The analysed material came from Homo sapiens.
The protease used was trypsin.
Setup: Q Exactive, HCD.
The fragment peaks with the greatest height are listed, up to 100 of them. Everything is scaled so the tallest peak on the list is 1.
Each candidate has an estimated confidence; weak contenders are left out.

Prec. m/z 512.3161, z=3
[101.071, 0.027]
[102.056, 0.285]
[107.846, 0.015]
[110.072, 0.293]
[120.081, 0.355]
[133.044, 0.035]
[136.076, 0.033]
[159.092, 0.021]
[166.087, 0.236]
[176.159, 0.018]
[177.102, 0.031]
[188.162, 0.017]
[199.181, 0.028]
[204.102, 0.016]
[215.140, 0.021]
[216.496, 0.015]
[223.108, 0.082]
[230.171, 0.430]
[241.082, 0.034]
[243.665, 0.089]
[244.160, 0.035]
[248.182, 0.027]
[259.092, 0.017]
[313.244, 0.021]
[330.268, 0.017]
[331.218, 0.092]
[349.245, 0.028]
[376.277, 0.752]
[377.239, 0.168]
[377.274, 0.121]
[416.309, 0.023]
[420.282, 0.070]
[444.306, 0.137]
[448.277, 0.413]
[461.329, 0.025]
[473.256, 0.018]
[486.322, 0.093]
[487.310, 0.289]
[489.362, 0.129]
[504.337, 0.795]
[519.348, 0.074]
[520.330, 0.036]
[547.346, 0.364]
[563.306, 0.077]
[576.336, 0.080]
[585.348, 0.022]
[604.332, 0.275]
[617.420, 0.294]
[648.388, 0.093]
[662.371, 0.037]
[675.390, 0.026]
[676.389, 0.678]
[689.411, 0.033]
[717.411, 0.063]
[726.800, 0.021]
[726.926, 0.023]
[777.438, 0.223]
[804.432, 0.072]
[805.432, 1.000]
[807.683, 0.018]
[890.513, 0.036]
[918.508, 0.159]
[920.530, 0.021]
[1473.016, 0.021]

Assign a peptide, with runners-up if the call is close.
[+229.1629]-FAVEEIIQK[+229.1629]
Posterior probability: 99%

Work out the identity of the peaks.
101.071,Imm-Q
102.056,Imm-E
120.081,Imm-F
230.171,intact tag
241.082,int EE-H2O
244.160,y2-NH3++
259.092,int EE
349.245,a1
376.277,y1
377.239,b1
420.282,a2
448.277,b2
486.322,y2-H2O
487.310,y2-NH3
504.337,y2
519.348,a3
547.346,b3
617.420,y3
676.389,b4
777.438,a5
805.432,b5
918.508,b6

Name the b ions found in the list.
b1, b2, b3, b4, b5 and b6.

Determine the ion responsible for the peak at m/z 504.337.
At m/z 504.337: y2, corresponding to the last 2 residues (QK), charge 1+.

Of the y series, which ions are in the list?
y1, y2 and y3.